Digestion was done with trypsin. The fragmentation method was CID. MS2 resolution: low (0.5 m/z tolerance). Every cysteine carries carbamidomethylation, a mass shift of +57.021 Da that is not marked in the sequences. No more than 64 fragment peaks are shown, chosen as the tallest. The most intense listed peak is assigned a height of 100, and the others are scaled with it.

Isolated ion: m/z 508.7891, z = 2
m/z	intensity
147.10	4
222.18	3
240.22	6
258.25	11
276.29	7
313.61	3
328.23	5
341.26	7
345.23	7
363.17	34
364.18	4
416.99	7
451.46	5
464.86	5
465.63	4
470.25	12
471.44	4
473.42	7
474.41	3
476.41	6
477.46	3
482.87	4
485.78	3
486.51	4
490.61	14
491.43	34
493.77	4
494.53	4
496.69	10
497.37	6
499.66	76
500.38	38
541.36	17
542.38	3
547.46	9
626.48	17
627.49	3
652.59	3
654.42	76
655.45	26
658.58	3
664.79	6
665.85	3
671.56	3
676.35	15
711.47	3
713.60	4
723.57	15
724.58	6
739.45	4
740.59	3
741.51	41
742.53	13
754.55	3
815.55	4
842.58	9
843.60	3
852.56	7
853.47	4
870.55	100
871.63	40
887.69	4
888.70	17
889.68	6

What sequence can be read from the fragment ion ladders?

Precursor m/z = 508.7891, charge = 2+, neutral mass = 1015.564 Da.

y ions read from the C-terminal end; the starting point is water plus a proton (19.018):
y1 147.10: +128.08 = K/Q
y2 276.29: +129.19 = E
y3 363.17: +86.88 = S
y5 547.46: +184.29 = a gap that could be A + L/I, or P + S
y6 676.35: +128.89 = E
What is left from the last y ion to MH+: 340.22 = a stretch of undetermined residues

b ions read from the N-terminal end; the starting point is a proton (1.007):
b? 341.26: +340.25 = a stretch of undetermined residues
b? 470.25: +128.99 = E
b? 541.36: +71.11 = A
b? 654.42: +113.06 = L/I
b? 741.51: +87.09 = S
b? 870.55: +129.04 = E
MH+ less water exceeds the last b ion by 128.01, corresponding to K/Q

So far the sequence reads [340.25]EALSE(K/Q), with masses in place of the unread parts. L is written for L/I.

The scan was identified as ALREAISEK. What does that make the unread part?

340.25: ALR, 340.222 by calculation
Whole peptide: calculated 1015.566 Da, measured 1015.564.

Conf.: confident
Assigned peaks: [(147.10, "y1"), (276.29, "y2"), (363.17, "y3"), (547.46, "y5"), (676.35, "y6"), (341.26, "b3"), (470.25, "b4"), (541.36, "b5"), (654.42, "b6"), (741.51, "b7"), (870.55, "b8"), (258.25, "y2-H2O"), (345.23, "y3-H2O"), (815.55, "y7-NH3"), (723.57, "b7-H2O"), (852.56, "b8-H2O"), (626.48, "a6"), (842.58, "a8"), (499.66, "p-H2O++"), (364.18, "y3 isotope"), (471.44, "b4 isotope"), (542.38, "b5 isotope"), (655.45, "b6 isotope"), (742.53, "b7 isotope"), (871.63, "b8 isotope")]